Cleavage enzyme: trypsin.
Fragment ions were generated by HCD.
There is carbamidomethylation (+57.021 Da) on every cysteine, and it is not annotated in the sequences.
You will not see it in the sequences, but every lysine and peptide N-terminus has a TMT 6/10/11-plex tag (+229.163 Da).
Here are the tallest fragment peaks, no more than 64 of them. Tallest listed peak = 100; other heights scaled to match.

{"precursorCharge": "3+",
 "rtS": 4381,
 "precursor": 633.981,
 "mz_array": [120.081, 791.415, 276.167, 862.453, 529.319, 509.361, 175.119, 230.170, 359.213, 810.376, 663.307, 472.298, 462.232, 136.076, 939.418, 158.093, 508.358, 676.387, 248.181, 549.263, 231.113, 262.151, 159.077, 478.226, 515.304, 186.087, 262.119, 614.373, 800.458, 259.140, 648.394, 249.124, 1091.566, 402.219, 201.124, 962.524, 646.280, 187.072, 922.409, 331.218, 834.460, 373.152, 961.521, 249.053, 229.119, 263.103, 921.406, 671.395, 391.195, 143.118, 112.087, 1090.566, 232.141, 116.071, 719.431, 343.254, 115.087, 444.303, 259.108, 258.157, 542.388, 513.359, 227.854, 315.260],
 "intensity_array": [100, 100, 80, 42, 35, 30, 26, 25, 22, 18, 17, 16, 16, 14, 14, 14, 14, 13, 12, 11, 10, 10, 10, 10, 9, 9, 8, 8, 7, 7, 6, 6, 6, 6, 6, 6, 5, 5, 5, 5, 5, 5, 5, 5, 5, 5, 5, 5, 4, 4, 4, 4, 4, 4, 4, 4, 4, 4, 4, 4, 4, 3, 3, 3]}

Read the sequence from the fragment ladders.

For precursor m/z 633.981 and charge 3+: neutral mass 1898.921 Da.

y ions, from the C-terminus, starting at water plus a proton (19.018):
y1 175.119: +156.101 = R
y2 276.167: +101.048 = T
y3 391.195: +115.028 = D
y4 478.226: +87.031 = S
y5 549.263: +71.037 = A
y6 663.307: +114.044 = N
y7 810.376: +147.069 = F
y8 939.418: +129.042 = E
Gap from the last y ion to MH+: 960.51 = a gap of unknown composition

The b-ion series, read from the N-terminus, with a start of 1.007 (one proton):
b1 359.213: +358.206 = E with the terminal +229.16
b2 472.298: +113.085 = L/I
b3 529.319: +57.021 = G
b4 676.387: +147.068 = F
b5 791.415: +115.028 = D
b6 862.453: +71.038 = A
b7 961.521: +99.068 = V
b8 1090.566: +129.045 = E

The matched sequence, ELGFDAVEFNASDTR, has a theoretical mass of 1898.921 Da. The steps do not tell L from I, so the letters chosen there are not shown by the ladders.

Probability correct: 99%
Marked peaks: 120.081: imm(F); 791.415: b5; 276.167: y2; 862.453: b6; 529.319: b3; 175.119: y1; 230.170: tag ion; 359.213: b1; 810.376: y7; 663.307: y6; 472.298: b2; 939.418: y8; 158.093: y1-NH3; 676.387: b4; 549.263: y5; 159.077: internal AS; 478.226: y4; 186.087: internal NA; 262.119: internal FN; 259.140: y2-NH3; 648.394: a4; 201.124: internal VE-CO; 962.524: b7 isotope; 646.280: y6-NH3; 187.072: internal DA; 922.409: y8-H2O isotope; 331.218: a1; 834.460: a6; 961.521: b7; 229.119: internal VE; 263.103: internal FD; 921.406: y8-H2O; 391.195: y3; 112.087: imm(R-NH3); 1090.566: b8; 444.303: a2; 258.157: y2-H2O